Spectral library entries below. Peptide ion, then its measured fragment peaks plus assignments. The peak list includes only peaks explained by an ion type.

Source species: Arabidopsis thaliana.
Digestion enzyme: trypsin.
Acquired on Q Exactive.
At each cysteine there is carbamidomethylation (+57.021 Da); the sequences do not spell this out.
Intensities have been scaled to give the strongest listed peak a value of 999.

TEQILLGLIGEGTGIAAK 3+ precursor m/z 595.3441
```text
{916.513, 188} <y10>
{868.513, 142} <b8>
{803.427, 999} <y9>
{786.403, 180} <y9-17>
{785.417, 100} <y9-18>
{755.434, 336} <b7>
{746.403, 165} <y8>
{737.421, 137} <b7-18>
{727.435, 67} <a7>
{617.362, 262} <y7>
{585.320, 104} <b5>
{560.347, 45} <y6>
{472.240, 93} <b4>
{459.298, 77} <y5>
{359.161, 110} <b3>
```
Chance of being right: 98%